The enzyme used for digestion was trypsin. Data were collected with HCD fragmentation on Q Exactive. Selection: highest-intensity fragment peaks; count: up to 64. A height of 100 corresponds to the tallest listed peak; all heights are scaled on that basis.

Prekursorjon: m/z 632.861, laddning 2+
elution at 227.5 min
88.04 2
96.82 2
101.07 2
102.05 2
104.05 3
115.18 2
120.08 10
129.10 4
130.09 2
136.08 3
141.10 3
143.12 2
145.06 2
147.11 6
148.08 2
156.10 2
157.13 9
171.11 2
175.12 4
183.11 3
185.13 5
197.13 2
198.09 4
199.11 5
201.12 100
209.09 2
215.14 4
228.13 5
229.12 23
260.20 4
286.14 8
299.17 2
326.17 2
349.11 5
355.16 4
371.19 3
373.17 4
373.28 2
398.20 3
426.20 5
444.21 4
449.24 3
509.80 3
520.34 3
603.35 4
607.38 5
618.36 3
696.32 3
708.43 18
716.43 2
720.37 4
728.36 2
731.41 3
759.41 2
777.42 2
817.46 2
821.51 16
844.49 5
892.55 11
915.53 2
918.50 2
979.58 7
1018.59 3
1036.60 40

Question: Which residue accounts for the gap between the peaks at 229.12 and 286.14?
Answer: Here the gap is 57.02, a match for glycine (G) with its residue mass of 57.02.

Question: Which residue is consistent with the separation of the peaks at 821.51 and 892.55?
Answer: The peaks are 71.04 apart, matching alanine (A) with residue mass 71.04.

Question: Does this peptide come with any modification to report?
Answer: Modifications to report: none.

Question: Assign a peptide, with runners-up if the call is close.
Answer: {"DIGSAITSFLLK": "99%"}

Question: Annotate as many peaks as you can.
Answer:
88.04	a1
120.08	F immonium
129.10	y1-H2O
130.09	y1-NH3
143.12	internal IG-CO
145.06	internal GS
147.11	y1
171.11	internal IG
197.13	internal IT-H2O
201.12	a2
215.14	internal IT
229.12	b2
260.20	y2
286.14	b3
355.16	b4-H2O
373.17	b4
373.28	y3
426.20	b5-H2O
444.21	b5
449.24	internal ITSF
509.80	y10-H2O^2+
520.34	y4
607.38	y5
708.43	y6
821.51	y7
892.55	y8
979.58	y9
1018.59	y10-H2O
1036.60	y10
Probable co-eluting peptide: AIADLPSKEQLMAQIAGAINAVATK (4+, m/z 631.85): b2 185.13, b4 371.19, y6 603.35, y7 716.43, y9 844.49, y10 915.53